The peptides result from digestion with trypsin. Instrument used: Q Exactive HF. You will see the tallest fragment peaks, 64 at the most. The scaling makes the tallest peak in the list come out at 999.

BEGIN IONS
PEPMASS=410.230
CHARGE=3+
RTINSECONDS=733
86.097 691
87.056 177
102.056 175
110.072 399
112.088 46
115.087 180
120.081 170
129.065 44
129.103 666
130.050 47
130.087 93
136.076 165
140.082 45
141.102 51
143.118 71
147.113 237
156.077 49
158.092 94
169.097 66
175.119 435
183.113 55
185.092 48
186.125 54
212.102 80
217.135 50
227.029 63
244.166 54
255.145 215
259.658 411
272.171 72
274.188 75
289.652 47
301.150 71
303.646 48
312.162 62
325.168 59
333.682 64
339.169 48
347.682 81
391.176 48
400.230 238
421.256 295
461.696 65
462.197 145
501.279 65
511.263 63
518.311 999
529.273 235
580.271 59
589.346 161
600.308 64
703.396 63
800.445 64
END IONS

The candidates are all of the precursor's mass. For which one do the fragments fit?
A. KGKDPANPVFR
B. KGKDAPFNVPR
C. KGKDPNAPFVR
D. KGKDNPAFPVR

Which one? C, KGKDPNAPFVR. Matched b and y ions stand at 7 for A, 4 for B, 9 for C and 7 for D.

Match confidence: very high
Assignments: immonium N = 87.056, immonium R-NH3 = 112.088, immonium F = 120.081, y1-NH3+ = 158.092, b2-NH3+ = 169.097, y1+ = 175.119, b2+ = 186.125, y4++ = 259.658, y2+ = 274.188, internal GKD = 301.150, b6-NH3++ = 312.162, b7-NH3++ = 347.682, y3+ = 421.256, y4-NH3+ = 501.279, y4+ = 518.311, y5+ = 589.346, y6+ = 703.396, y7+ = 800.445